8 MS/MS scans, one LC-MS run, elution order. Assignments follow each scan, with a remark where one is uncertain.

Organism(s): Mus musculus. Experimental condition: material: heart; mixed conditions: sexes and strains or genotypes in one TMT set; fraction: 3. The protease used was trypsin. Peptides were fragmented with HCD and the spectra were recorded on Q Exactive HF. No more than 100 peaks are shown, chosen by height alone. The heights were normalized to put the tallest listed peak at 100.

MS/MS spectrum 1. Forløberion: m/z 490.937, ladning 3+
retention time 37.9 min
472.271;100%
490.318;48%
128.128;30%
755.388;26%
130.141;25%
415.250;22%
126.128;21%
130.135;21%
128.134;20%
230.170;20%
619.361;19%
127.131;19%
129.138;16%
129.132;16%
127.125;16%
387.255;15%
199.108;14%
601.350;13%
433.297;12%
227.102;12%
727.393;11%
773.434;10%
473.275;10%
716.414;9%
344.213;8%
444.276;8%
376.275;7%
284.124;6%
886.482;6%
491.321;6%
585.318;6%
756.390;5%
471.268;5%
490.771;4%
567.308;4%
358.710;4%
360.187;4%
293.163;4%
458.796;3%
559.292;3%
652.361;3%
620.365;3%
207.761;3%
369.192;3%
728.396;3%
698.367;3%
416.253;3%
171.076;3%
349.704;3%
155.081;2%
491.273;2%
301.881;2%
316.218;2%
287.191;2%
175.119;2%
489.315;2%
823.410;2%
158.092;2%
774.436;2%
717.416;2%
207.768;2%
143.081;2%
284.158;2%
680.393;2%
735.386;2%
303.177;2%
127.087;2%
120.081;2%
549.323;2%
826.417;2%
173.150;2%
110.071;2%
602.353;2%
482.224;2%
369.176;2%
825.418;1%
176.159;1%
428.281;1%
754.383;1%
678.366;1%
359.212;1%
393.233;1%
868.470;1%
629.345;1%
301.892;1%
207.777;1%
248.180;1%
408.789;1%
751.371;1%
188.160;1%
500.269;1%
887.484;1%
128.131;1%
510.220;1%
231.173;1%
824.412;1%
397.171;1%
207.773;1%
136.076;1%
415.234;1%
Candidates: {"[TMT6plex]-GGAGP[Oxidation]P[Oxidation]GPEGGK[TMT6plex]": 0.90}
Protein: Collagen alpha-1(III) chain (Col3a1, P08121)
Peak identities: 376.28 = y_1, 433.30 = y_2, 619.36 = y_4, 716.41 = y_5, 358.71 = y_5(2+), 773.43 = y_6, 886.48 = y_7, 500.27 = y_8(2+), 287.19 = b_1, 344.21 = b_2, 415.25 = b_3, 472.27 = b_4, 585.32 = b_5, 698.37 = b_6, 755.39 = b_7, 601.35 = y_4-18, 349.70 = y_5-18(2+), 868.47 = y_7-18, 567.31 = b_5-18, 316.22 = a_2, 387.26 = a_3, 444.28 = a_4, 727.39 = a_7, 127.09 = GP-28 internal, 143.08 = GP[Oxidation]-28 internal, 155.08 = GP internal, 171.08 = GP[Oxidation] internal, 199.11 = P[Oxidation]P[Oxidation]-28 internal, 227.10 = P[Oxidation]P[Oxidation] internal, 284.12 = GP[Oxidation]P[Oxidation] internal, 397.17 = P[Oxidation]GPE internal, 510.22 = P[Oxidation]P[Oxidation]GPE internal, 230.17 = cleaved tag, 126.13 = reporter, 127.13 = reporter, 127.13 = reporter, 128.13 = reporter, 128.13 = reporter, 128.13 = reporter, 129.13 = reporter, 129.14 = reporter, 130.14 = reporter, 130.14 = reporter, 231.17 = cleaved tag M+1, 359.21 = y_5(2+) M+1, 416.25 = b_3 M+1, 473.28 = b_4 M+1, 602.35 = y_4-18 M+1, 620.37 = y_4 M+1, 717.42 = y_5 M+1, 728.40 = a_7 M+1, 756.39 = b_7 M+1, 774.44 = y_6 M+1, 887.48 = y_7 M+1

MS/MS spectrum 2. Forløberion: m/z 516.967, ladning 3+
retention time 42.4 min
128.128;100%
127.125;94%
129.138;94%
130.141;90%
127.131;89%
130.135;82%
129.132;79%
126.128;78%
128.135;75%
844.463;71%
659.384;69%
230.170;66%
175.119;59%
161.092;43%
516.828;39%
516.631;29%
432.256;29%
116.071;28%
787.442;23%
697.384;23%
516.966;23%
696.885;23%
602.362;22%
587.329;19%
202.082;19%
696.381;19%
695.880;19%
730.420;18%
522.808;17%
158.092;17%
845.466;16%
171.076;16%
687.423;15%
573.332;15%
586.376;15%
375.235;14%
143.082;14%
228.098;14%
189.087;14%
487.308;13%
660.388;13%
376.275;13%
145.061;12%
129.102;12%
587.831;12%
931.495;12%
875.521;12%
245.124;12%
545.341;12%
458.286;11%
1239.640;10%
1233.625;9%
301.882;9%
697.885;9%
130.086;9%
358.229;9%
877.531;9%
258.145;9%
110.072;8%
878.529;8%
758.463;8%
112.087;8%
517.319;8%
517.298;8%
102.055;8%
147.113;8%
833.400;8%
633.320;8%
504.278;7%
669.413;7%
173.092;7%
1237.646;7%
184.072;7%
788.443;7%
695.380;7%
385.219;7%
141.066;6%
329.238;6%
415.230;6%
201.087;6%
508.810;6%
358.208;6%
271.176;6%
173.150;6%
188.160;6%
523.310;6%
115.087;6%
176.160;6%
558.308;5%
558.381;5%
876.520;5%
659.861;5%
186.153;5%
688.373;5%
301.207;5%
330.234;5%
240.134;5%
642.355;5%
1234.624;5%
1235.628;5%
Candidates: {"[TMT6plex]-QK[TMT6plex]AEEELSR picked at isotope +1": 0.99}
Protein: Desmoplakin (Dsp, E9Q557)
Peak identities: 175.12 = y_1, 375.24 = y_3, 504.28 = y_4, 633.32 = y_5, 833.40 = y_7, 358.23 = b_1, 458.29 = b_4(2+), 522.81 = b_5(2+), 587.33 = b_6(2+), 158.09 = y_1-17, 245.12 = y_2-17, 358.21 = y_3-17, 330.23 = a_1, 516.63 = precursor(3+), 102.06 = E immonium, 112.09 = R-17 immonium, 230.17 = cleaved tag, 126.13 = reporter, 127.13 = reporter, 127.13 = reporter, 128.13 = reporter, 128.14 = reporter, 129.13 = reporter, 129.14 = reporter, 130.14 = reporter, 130.14 = reporter, 516.97 = precursor(3+) M+1, 517.30 = precursor(3+) M+2, 523.31 = b_5(2+) M+1, 587.83 = b_6(2+) M+1

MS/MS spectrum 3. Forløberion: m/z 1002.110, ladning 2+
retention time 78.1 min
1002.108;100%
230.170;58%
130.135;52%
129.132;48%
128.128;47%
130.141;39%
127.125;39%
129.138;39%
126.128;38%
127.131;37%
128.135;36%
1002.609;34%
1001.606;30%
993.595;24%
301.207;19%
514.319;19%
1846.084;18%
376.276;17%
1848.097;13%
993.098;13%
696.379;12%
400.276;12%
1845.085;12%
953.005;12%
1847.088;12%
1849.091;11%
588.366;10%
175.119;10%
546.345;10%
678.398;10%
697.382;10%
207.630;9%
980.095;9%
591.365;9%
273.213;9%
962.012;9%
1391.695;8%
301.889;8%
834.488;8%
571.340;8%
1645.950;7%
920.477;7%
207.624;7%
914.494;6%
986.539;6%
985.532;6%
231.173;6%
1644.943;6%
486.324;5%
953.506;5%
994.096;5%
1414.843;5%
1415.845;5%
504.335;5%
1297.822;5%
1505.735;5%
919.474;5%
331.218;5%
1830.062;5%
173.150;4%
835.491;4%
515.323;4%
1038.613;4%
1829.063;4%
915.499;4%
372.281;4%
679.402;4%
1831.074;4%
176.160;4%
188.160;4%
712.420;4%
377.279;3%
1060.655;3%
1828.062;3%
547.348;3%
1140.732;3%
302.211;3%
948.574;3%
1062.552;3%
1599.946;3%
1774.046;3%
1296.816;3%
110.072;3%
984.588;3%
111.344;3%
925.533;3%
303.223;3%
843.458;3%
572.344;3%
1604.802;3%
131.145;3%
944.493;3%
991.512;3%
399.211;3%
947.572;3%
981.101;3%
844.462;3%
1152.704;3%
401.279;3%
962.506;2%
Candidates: {"[TMT6plex]-TTRPTGVLLGVSSQK[TMT6plex] picked at isotope +1": 0.99}
Protein: Laminin subunit alpha-2 (Lama2, Q60675)
Peak identities: 376.28 = y_1, 504.34 = y_2, 591.37 = y_3, 678.40 = y_4, 834.49 = y_6, 947.57 = y_7, 1060.66 = y_8, 1414.84 = y_12, 331.22 = b_1, 588.37 = b_3, 486.32 = y_2-18, 571.34 = b_3-17, 925.53 = b_7-17, 1038.61 = b_8-17, 303.22 = a_1, 993.10 = precursor-17(2+), 1001.61 = precursor(2+), 230.17 = cleaved tag, 126.13 = reporter, 127.13 = reporter, 127.13 = reporter, 128.13 = reporter, 128.14 = reporter, 129.13 = reporter, 129.14 = reporter, 130.14 = reporter, 130.14 = reporter, 131.15 = reporter, 231.17 = cleaved tag M+1, 377.28 = y_1 M+1, 572.34 = b_3-17 M+1, 679.40 = y_4 M+1, 835.49 = y_6 M+1, 948.57 = y_7 M+1, 993.60 = precursor-17(2+) M+1, 994.10 = precursor-17(2+) M+2, 1002.11 = precursor(2+) M+1, 1002.61 = precursor(2+) M+2, 1415.85 = y_12 M+1

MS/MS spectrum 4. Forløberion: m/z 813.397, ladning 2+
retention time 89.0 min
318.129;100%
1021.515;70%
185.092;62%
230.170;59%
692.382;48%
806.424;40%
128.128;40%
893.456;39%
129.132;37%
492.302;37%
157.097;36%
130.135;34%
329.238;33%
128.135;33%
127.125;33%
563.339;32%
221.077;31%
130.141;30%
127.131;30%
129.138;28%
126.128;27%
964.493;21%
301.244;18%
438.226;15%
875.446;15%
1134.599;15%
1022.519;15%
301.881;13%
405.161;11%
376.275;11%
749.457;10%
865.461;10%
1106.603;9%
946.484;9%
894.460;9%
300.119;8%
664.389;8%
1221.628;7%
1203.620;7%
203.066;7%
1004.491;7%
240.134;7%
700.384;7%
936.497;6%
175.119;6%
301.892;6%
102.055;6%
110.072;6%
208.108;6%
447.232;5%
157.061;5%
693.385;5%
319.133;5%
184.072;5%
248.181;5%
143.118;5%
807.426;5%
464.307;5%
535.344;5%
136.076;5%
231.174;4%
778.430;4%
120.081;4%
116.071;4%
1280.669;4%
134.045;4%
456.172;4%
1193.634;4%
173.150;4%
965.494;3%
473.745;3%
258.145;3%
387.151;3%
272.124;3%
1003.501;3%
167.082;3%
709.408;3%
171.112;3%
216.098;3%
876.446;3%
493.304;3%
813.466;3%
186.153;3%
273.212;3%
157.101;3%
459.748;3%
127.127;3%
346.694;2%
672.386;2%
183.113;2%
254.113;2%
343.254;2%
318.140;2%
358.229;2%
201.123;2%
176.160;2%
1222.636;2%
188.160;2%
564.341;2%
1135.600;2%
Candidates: {"[TMT6plex]-VYAENSAGLSSPSD": 0.99}
Protein: Titin (Ttn, A2ASS6)
Cleavage: one end was not made by the enzyme
Peak identities: 134.05 = y_1, 221.08 = y_2, 318.13 = y_3, 405.16 = y_4, 329.24 = b_1, 492.30 = b_2, 563.34 = b_3, 692.38 = b_4, 806.42 = b_5, 893.46 = b_6, 964.49 = b_7, 1021.52 = b_8, 1134.60 = b_9, 1221.63 = b_10, 203.07 = y_2-18, 300.12 = y_3-18, 387.15 = y_4-18, 875.45 = b_6-18, 946.48 = b_7-18, 1003.50 = b_8-18, 1004.49 = b_8-17, 1203.62 = b_10-18, 301.24 = a_1, 464.31 = a_2, 535.34 = a_3, 664.39 = a_4, 778.43 = a_5, 865.46 = a_6, 936.50 = a_7, 1106.60 = a_9, 1193.63 = a_10, 143.12 = GL-28 internal, 157.10 = SP-28 internal, 167.08 = SP-18 internal, 171.11 = GL internal, 183.11 = LS-18 internal, 185.09 = SP internal, 201.12 = LS internal, 216.10 = SAG internal, 240.13 = GLS-18 internal, 254.11 = SSP-18 internal, 258.15 = GLS internal, 272.12 = SSP internal, 102.06 = E immonium, 136.08 = Y immonium, 230.17 = cleaved tag, 126.13 = reporter, 127.13 = reporter, 127.13 = reporter, 127.13 = reporter, 128.13 = reporter, 128.14 = reporter, 129.13 = reporter, 129.14 = reporter, 130.14 = reporter, 130.14 = reporter, 231.17 = cleaved tag M+1, 319.13 = y_3 M+1, 493.30 = b_2 M+1, 564.34 = b_3 M+1, 693.39 = b_4 M+1, 807.43 = b_5 M+1, 876.45 = b_6-18 M+1, 894.46 = b_6 M+1, 965.49 = b_7 M+1, 1022.52 = b_8 M+1, 1135.60 = b_9 M+1, 1222.64 = b_10 M+1

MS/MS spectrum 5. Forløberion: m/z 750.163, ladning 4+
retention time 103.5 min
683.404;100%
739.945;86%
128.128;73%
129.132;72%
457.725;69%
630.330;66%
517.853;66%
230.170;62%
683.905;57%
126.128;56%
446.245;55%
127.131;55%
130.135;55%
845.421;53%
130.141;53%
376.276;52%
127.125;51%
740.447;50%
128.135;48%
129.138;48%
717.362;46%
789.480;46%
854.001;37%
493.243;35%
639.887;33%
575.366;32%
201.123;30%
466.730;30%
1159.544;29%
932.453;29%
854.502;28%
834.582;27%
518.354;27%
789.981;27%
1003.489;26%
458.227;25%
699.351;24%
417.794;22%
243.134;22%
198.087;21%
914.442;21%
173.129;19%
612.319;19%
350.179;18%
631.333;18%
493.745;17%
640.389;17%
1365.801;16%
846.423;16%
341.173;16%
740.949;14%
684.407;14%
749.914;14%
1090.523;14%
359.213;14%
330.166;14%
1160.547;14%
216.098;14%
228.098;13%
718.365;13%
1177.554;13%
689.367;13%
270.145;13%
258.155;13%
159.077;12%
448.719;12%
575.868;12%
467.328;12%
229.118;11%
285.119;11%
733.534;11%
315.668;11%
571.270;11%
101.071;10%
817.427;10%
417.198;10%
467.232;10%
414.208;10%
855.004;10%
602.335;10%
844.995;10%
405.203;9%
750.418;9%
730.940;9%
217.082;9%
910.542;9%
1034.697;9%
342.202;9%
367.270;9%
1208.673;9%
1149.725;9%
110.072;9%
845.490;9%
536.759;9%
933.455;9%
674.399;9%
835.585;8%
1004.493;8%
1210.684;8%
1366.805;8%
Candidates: {"[TMT6plex]-ESPSSQSASSLEVLSEDTVTK[TMT6plex]K[TMT6plex] picked at isotope +1": 0.99}
Protein: Nascent polypeptide-associated complex subunit alpha, muscle-specific form (Naca, P70670)
Peak identities: 376.28 = y_1, 733.53 = y_2, 367.27 = y_2(2+), 834.58 = y_3, 417.79 = y_3(2+), 467.33 = y_4(2+), 1034.70 = y_5, 517.85 = y_5(2+), 1149.73 = y_6, 575.37 = y_6(2+), 639.89 = y_7(2+), 1365.80 = y_8, 683.40 = y_8(2+), 739.95 = y_9(2+), 789.48 = y_10(2+), 854.00 = y_11(2+), 910.54 = y_12(2+), 359.21 = b_1, 446.25 = b_2, 630.33 = b_4, 717.36 = b_5, 845.42 = b_6, 932.45 = b_7, 1003.49 = b_8, 1090.52 = b_9, 1177.55 = b_10, 674.40 = y_8-18(2+), 730.94 = y_9-18(2+), 845.00 = y_11-18(2+), 612.32 = b_4-18, 699.35 = b_5-18, 914.44 = b_7-18, 1159.54 = b_10-18, 602.34 = a_4, 689.37 = a_5, 817.43 = a_6, 749.91 = precursor(4+), 159.08 = SA internal, 173.13 = SL-28 internal, 198.09 = SQ-18 internal, 201.12 = SL internal, 216.10 = SQ internal, 217.08 = SE internal, 229.12 = EV internal, 243.13 = LE internal, 330.17 = SLE internal, 342.20 = LEV internal, 417.20 = SSLE internal, 101.07 = Q immonium, 230.17 = cleaved tag, 126.13 = reporter, 127.13 = reporter, 127.13 = reporter, 128.13 = reporter, 128.14 = reporter, 129.13 = reporter, 129.14 = reporter, 130.14 = reporter, 130.14 = reporter, 518.35 = y_5(2+) M+1, 575.87 = y_6(2+) M+1, 631.33 = b_4 M+1, 640.39 = y_7(2+) M+1, 683.91 = y_8(2+) M+1, 684.41 = y_8(2+) M+2, 718.37 = b_5 M+1, 740.45 = y_9(2+) M+1, 740.95 = y_9(2+) M+2, 789.98 = y_10(2+) M+1, 835.59 = y_3 M+1, 845.49 = y_11-18(2+) M+1, 846.42 = b_6 M+1, 854.50 = y_11(2+) M+1, 855.00 = y_11(2+) M+2, 933.46 = b_7 M+1, 1004.49 = b_8 M+1, 1160.55 = b_10-18 M+1, 1366.81 = y_8 M+1

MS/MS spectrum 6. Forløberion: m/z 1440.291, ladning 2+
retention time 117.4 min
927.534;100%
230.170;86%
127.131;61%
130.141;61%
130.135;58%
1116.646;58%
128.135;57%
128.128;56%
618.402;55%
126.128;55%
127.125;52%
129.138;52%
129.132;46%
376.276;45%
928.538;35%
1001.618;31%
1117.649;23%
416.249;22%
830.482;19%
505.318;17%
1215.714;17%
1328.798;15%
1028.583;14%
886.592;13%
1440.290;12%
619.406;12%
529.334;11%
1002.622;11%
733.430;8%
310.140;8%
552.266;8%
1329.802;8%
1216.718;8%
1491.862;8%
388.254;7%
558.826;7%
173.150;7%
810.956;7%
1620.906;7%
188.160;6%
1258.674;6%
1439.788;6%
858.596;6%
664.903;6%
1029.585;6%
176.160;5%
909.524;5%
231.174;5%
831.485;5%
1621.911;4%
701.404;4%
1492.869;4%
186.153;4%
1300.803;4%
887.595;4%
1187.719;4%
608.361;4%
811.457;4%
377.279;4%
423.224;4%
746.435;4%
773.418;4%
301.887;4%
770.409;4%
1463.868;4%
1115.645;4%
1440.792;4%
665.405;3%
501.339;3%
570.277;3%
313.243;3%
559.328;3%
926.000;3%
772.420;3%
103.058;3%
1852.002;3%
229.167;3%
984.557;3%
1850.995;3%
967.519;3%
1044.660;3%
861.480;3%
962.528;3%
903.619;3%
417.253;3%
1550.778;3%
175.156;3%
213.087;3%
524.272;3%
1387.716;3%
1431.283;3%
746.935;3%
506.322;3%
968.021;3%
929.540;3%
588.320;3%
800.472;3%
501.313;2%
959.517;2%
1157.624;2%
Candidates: {"[TMT6plex]-WLK[TMT6plex]DDVLYETETPPDLEK[TMT6plex] picked at isotope +1": 0.99}
Protein: Myomesin 2 (Myom2, Q14BI5)
Peak identities: 376.28 = y_1, 505.32 = y_2, 618.40 = y_3, 733.43 = y_4, 830.48 = y_5, 927.53 = y_6, 1028.58 = y_7, 1157.62 = y_8, 1258.67 = y_9, 1387.72 = y_10, 1550.78 = y_11, 416.25 = b_1, 529.33 = b_2, 886.59 = b_3, 1001.62 = b_4, 1116.65 = b_5, 1215.71 = b_6, 1328.80 = b_7, 1491.86 = b_8, 1620.91 = b_9, 810.96 = b_9(2+), 861.48 = b_10(2+), 1851.00 = b_11, 926.00 = b_11(2+), 909.52 = y_6-18, 967.52 = b_12-18(2+), 388.25 = a_1, 501.34 = a_2, 858.60 = a_3, 1187.72 = a_6, 1300.80 = a_7, 1463.87 = a_8, 1431.28 = precursor-17(2+), 1439.79 = precursor(2+), 213.09 = PD internal, 310.14 = PPD internal, 423.22 = PPDL internal, 552.27 = PPDLE internal, 588.32 = K[TMT6plex]DD internal, 701.40 = LK[TMT6plex]DD internal, 230.17 = cleaved tag, 126.13 = reporter, 127.13 = reporter, 127.13 = reporter, 128.13 = reporter, 128.14 = reporter, 129.13 = reporter, 129.14 = reporter, 130.14 = reporter, 130.14 = reporter, 231.17 = cleaved tag M+1, 377.28 = y_1 M+1, 417.25 = b_1 M+1, 506.32 = y_2 M+1, 619.41 = y_3 M+1, 811.46 = b_9(2+) M+1, 831.49 = y_5 M+1, 887.60 = b_3 M+1, 928.54 = y_6 M+1, 929.54 = y_6 M+2, 968.02 = b_12-18(2+) M+1, 1002.62 = b_4 M+1, 1029.59 = y_7 M+1, 1117.65 = b_5 M+1, 1216.72 = b_6 M+1, 1329.80 = b_7 M+1, 1440.29 = precursor(2+) M+1, 1440.79 = precursor(2+) M+2, 1492.87 = b_8 M+1, 1621.91 = b_9 M+1, 1852.00 = b_11 M+1

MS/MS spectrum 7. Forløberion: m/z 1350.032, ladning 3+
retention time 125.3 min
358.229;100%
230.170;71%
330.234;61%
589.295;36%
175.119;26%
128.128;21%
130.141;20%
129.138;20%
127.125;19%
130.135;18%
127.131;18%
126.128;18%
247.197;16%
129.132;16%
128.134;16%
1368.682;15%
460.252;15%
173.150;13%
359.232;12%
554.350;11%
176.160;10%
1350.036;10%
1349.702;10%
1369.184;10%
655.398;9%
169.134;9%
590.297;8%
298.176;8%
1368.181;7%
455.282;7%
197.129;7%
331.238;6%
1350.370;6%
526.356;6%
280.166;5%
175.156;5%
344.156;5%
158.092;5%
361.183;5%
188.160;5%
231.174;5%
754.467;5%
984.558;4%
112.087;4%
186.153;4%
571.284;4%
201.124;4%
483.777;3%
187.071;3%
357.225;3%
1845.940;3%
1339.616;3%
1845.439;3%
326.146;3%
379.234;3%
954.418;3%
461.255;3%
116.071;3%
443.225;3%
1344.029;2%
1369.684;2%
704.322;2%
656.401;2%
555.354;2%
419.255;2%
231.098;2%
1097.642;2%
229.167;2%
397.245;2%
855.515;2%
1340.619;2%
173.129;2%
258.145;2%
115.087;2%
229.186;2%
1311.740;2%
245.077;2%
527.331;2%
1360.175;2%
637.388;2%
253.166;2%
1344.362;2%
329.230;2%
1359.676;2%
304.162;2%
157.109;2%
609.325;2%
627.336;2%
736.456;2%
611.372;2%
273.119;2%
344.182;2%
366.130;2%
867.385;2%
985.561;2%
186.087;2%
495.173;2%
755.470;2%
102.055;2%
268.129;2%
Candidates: {"[TMT6plex]-QPVTVTELVDSGILRPSTVN[Deamidated]ELESGQISYDEVGER picked at isotope +1": 0.45, "[TMT6plex]-QPVTVTELVDSGILRPSTVNELESGQISYDEVGER picked at isotope +2": 0.45}
Protein: Desmoplakin (Dsp, E9Q557)
Peak identities (first sequence): 175.12 = y_1, 304.16 = y_2, 361.18 = y_3, 460.25 = y_4, 589.30 = y_5, 704.32 = y_6, 867.39 = y_7, 954.42 = y_8, 1339.62 = y_12, 1368.68 = y_25(2+), 1845.44 = y_34(2+), 358.23 = b_1, 455.28 = b_2, 554.35 = b_3, 655.40 = b_4, 754.47 = b_5, 855.52 = b_6, 984.56 = b_7, 1097.64 = b_8, 1311.74 = b_10, 157.11 = y_1-18, 158.09 = y_1-17, 344.16 = y_3-17, 443.23 = y_4-17, 571.28 = y_5-18, 1359.68 = y_25-18(2+), 637.39 = b_4-18, 736.46 = b_5-18, 330.23 = a_1, 526.36 = a_3, 1349.70 = precursor(3+), 169.13 = PV-28 internal, 173.13 = VT-28 internal, 186.09 = GQ internal, 187.07 = GE internal, 197.13 = PV internal, 201.12 = VT internal, 231.10 = TE internal, 245.08 = N[Deamidated]E internal, 258.15 = SGI internal, 273.12 = SGQ internal, 280.17 = PVT-18 internal, 298.18 = PVT internal, 344.18 = TEL internal, 366.13 = SYD internal, 397.25 = PVTV internal, 495.17 = SYDE internal, 627.34 = PVTVTE internal, 102.06 = E immonium, 112.09 = R-17 immonium, 230.17 = cleaved tag, 126.13 = reporter, 127.13 = reporter, 127.13 = reporter, 128.13 = reporter, 128.13 = reporter, 129.13 = reporter, 129.14 = reporter, 130.14 = reporter, 130.14 = reporter, 231.17 = cleaved tag M+1, 331.24 = a_1 M+1, 359.23 = b_1 M+1, 461.26 = y_4 M+1, 555.35 = b_3 M+1, 590.30 = y_5 M+1, 656.40 = b_4 M+1, 755.47 = b_5 M+1, 985.56 = b_7 M+1, 1340.62 = y_12 M+1, 1350.04 = precursor(3+) M+1, 1350.37 = precursor(3+) M+2, 1360.18 = y_25-18(2+) M+1, 1369.18 = y_25(2+) M+1, 1369.68 = y_25(2+) M+2, 1845.94 = y_34(2+) M+1

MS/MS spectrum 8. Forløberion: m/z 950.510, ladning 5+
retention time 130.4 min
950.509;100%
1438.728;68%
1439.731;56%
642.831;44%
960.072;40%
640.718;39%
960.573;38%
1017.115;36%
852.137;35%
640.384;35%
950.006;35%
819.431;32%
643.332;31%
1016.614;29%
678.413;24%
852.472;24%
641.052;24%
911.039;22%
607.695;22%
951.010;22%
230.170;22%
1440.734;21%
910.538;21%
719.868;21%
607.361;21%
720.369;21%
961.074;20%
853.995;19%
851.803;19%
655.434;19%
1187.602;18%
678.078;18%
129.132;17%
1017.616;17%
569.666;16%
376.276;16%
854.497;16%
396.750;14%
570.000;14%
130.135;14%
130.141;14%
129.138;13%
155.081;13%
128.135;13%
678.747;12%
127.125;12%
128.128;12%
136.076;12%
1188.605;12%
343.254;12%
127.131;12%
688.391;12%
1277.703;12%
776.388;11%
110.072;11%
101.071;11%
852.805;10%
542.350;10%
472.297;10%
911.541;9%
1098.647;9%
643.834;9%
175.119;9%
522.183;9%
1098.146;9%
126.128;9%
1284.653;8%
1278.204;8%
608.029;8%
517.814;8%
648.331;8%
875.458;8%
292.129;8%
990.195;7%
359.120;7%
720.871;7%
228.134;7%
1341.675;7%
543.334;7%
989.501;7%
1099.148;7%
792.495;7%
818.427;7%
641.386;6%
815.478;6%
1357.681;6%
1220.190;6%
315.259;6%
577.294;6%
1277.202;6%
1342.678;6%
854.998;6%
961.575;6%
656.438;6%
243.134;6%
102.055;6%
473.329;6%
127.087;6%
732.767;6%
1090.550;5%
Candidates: {"[TMT6plex]-LQAIHLEGEK[TMT6plex]EIVIYQDDLEGDVQIPGPPTNVQASEVSR picked at isotope +3": 0.98}
Protein: Myomesin 2 (Myom2, Q14BI5)
Peak identities: 175.12 = y_1, 577.29 = y_5, 648.33 = y_6, 776.39 = y_7, 875.46 = y_8, 989.50 = y_9, 1090.55 = y_10, 1187.60 = y_11, 1284.65 = y_12, 642.83 = y_12(2+), 1341.68 = y_13, 1438.73 = y_14, 719.87 = y_14(2+), 343.25 = b_1, 542.35 = b_3, 655.43 = b_4, 792.50 = b_5, 396.75 = b_5(2+), 517.81 = b_7(2+), 854.00 = b_11(2+), 569.67 = b_11(3+), 910.54 = b_12(2+), 607.36 = b_12(3+), 960.07 = b_13(2+), 640.38 = b_13(3+), 1016.61 = b_14(2+), 678.08 = b_14(3+), 1098.15 = b_15(2+), 1277.20 = b_18(2+), 851.80 = b_18(3+), 315.26 = a_1, 127.09 = PG-28 internal, 155.08 = PG internal, 228.13 = VQ internal, 243.13 = LE internal, 292.13 = YQ internal, 359.12 = QDD internal, 522.18 = YQDD internal, 101.07 = Q immonium, 102.06 = E immonium, 110.07 = H immonium, 136.08 = Y immonium, 230.17 = cleaved tag, 126.13 = reporter, 127.13 = reporter, 127.13 = reporter, 128.13 = reporter, 128.14 = reporter, 129.13 = reporter, 129.14 = reporter, 130.14 = reporter, 130.14 = reporter, 570.00 = b_11(3+) M+1, 607.70 = b_12(3+) M+1, 608.03 = b_12(3+) M+2, 640.72 = b_13(3+) M+1, 641.05 = b_13(3+) M+2, 641.39 = b_13(3+) M+3, 643.33 = y_12(2+) M+1, 643.83 = y_12(2+) M+2, 656.44 = b_4 M+1, 678.41 = b_14(3+) M+1, 678.75 = b_14(3+) M+2, 720.37 = y_14(2+) M+1, 720.87 = y_14(2+) M+2, 852.14 = b_18(3+) M+1, 852.47 = b_18(3+) M+2, 852.81 = b_18(3+) M+3, 854.50 = b_11(2+) M+1, 855.00 = b_11(2+) M+2, 911.04 = b_12(2+) M+1, 911.54 = b_12(2+) M+2, 960.57 = b_13(2+) M+1, 961.07 = b_13(2+) M+2, 961.58 = b_13(2+) M+3, 1017.12 = b_14(2+) M+1, 1017.62 = b_14(2+) M+2, 1098.65 = b_15(2+) M+1, 1099.15 = b_15(2+) M+2, 1188.61 = y_11 M+1, 1277.70 = b_18(2+) M+1, 1278.20 = b_18(2+) M+2, 1342.68 = y_13 M+1, 1439.73 = y_14 M+1, 1440.73 = y_14 M+2